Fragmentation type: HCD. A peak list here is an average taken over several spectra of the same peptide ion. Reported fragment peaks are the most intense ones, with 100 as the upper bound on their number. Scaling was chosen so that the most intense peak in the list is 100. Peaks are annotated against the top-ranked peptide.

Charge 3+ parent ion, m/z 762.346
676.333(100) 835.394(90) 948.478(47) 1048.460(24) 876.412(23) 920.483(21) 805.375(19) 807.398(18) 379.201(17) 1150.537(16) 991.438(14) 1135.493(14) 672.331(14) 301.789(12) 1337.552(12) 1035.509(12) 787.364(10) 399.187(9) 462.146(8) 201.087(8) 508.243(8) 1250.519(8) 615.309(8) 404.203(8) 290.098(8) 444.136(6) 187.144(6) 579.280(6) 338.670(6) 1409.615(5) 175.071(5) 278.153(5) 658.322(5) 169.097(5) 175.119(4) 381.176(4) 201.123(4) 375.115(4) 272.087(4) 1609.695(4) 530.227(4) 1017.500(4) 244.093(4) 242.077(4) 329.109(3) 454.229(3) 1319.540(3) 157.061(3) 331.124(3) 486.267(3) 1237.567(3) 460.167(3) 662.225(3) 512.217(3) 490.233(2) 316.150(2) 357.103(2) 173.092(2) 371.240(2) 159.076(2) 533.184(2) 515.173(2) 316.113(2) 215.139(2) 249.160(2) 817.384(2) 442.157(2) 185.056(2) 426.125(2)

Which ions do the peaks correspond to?
676.33 (y6); 835.39 (b7); 948.48 (b8); 1048.46 (y10); 876.41 (y8); 920.48 (a8); 805.38 (y7); 807.40 (a7); 379.20 (y3); 1150.54 (b10); 991.44 (y9); 1135.49 (y11); 672.33 (b6); 1337.55 (y13); 1035.51 (b9); 787.36 (y7-H2O); 399.19 (internal-PAET); 201.09 (internal-AE); 508.24 (y4); 1250.52 (y12); 615.31 (b5); 290.10 (internal-SDS); 187.14 (a2); 579.28 (y5); 338.67 (y6++); 1409.62 (b13); 278.15 (y2); 658.32 (y6-H2O); 169.10 (internal-PA); 201.12 (internal-IS); 375.12 (internal-DSGD); 272.09 (internal-SDS-H2O); 1609.70 (b15); 530.23 (internal-PAETM); 1017.50 (b9-H2O); 244.09 (internal-GDA); 1319.54 (y13-H2O); 331.12 (internal-SGDA); 486.27 (b4); 1237.57 (b11); 490.23 (y4-H2O); 316.15 (internal-ISD); 173.09 (internal-AE-CO); 371.24 (b3); 316.11 (internal-DAE); 215.14 (b2); 817.38 (b7-H2O)

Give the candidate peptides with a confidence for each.
  TLRDEGYISDSGDAEPAETMK | firm

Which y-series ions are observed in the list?
y2, y3, y4, y5, y6, y7, y8, y9, y10, y11, y12 and y13.

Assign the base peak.
m/z 676.333 is assigned as y6, that is, the last 6 residues (PAETMK), charge 1+.

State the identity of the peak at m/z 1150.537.
The identity of the m/z 1150.537 peak is b10: the first 10 residues (TLRDEGYISD), charge 1+.

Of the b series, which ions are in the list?
b2, b3, b4, b5, b6, b7, b8, b9, b10, b11, b13 and b15.